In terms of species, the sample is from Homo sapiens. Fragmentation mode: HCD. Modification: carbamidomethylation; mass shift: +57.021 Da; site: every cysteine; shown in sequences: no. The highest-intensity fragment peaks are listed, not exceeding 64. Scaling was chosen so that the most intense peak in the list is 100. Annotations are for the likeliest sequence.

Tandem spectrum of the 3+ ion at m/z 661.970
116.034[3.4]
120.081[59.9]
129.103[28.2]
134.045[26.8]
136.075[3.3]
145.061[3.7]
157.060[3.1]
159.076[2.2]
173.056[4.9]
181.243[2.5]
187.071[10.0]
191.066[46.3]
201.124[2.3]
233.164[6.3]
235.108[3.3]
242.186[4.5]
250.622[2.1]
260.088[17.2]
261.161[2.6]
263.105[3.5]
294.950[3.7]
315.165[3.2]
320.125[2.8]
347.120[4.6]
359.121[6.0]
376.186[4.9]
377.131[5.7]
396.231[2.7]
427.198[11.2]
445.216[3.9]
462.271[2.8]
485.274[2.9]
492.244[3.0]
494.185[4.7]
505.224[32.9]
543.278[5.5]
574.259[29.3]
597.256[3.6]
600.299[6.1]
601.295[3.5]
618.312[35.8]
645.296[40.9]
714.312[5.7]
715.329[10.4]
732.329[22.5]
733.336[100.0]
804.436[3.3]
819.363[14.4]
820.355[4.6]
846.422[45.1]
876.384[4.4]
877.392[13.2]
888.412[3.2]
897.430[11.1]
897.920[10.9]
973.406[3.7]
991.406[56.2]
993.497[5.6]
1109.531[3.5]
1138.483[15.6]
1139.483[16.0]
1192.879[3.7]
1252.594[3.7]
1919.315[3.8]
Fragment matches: y_1+ = 134.045, y_2+ = 191.066, y_4+ = 377.131, y_5+ = 505.224, y_6+ = 618.312, y_7+ = 733.336, y_8+ = 846.422, y_9+ = 993.497, b_4+ = 445.216, b_5+ = 574.259, b_6+ = 645.296, b_7+ = 732.329, b_8+ = 819.363, b_9+ = 876.384, b_10+ = 991.406, b_11+ = 1138.483, b_17++ = 897.430, y_1-H2O+ = 116.034, y_2-H2O+ = 173.056, y_4-H2O+ = 359.121, y_6-H2O+ = 600.299, y_7-H2O+ = 715.329, b_7-H2O+ = 714.312, b_10-H2O+ = 973.406, b_17-H2O++ = 888.412, int(SG) = 145.061, int(AS) = 159.076, int(GE) = 187.071, int(FL-CO) = 233.164, int(DF-CO) = 235.108, int(LK) = 242.186, int(SGD) = 260.088, int(FL) = 261.161, int(DF) = 263.105, int(KGE) = 315.165, int(GDF) = 320.125, int(SSGD) = 347.120, int(DFL) = 376.186, imm(F) = 120.081, b_11+ isotope = 1139.483
Best match: RNSSEASSGDFLDLKGEGD, 0.99
Formula: C80H126N24O35
Calculated mass: 1982.8817 Da
Matched intensity: 84%
Cleavages seen: 14 of 18
Protein: Jupiter microtubule associated homolog 1 (JPT1, Q9UK76)
Protein's organism: Homo sapiens
Stretches of unproven order: R1-S4, G16-E17